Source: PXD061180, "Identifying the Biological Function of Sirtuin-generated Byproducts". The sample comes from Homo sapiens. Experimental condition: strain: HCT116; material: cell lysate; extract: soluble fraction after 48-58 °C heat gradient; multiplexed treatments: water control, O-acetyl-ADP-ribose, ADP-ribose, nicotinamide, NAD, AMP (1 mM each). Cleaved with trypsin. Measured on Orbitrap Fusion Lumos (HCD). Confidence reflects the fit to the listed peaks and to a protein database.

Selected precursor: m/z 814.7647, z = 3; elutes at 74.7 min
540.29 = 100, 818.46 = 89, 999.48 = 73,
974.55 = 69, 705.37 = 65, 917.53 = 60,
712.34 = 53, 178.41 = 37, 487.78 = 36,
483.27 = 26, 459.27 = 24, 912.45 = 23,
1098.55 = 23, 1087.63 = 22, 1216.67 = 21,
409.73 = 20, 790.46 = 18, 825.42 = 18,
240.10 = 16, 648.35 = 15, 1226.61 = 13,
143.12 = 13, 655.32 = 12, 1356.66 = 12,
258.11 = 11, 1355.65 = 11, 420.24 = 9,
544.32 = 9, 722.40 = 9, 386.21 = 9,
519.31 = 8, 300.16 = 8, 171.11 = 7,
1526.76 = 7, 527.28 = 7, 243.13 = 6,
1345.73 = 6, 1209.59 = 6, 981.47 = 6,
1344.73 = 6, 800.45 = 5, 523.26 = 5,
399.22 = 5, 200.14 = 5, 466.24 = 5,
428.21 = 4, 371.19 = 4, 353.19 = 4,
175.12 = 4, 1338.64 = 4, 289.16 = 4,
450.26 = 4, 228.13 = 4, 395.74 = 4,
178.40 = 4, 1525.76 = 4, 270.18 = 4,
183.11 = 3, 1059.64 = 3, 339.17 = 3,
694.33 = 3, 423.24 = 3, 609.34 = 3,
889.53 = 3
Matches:
#1 [TMTpro]-DVEGIVGLEQVSSLGDGPPGGR	99%
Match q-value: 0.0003 | Protein match: Myosin-14 (MYH14, Q7Z406) | Protein positions: 640-661 | Taxon: Homo sapiens | Order not fixed by the main ion series: none
Marked peaks: 143.12 is int GI-CO, 171.11 is int GI, 175.12 is y1, 200.14 is int QV-CO, 228.13 is int QV, 240.10 is int EQ-H2O, 243.13 is int LE, 258.11 is int EQ, 270.18 is int GIV, 289.16 is y3, 300.16 is int EGI, 371.19 is int LEQ, 386.21 is y4, 399.22 is int VEGI, 420.24 is b1, 428.21 is int GLEQ, 466.24 is y5-NH3, 483.27 is y5, 519.31 is b2, 523.26 is y6-NH3, 540.29 is y6, 648.35 is b3, 655.32 is y7, 694.33 is y8-H2O, 705.37 is b4, 712.34 is y8, 790.46 is a5, 800.45 is b5-H2O, 818.46 is b5, 825.42 is y9, 889.53 is a6, 912.45 is y10, 917.53 is b6, 974.55 is b7, 981.47 is y11-H2O, 999.48 is y11, 1059.64 is a8, 1087.63 is b8, 1098.55 is y12, 1209.59 is y13-NH3, 1216.67 is b9, 1226.61 is y13, 1344.73 is b10, 1345.73 is b10 isotope, 1355.65 is y14, 1356.66 is y14 isotope, 1525.76 is y16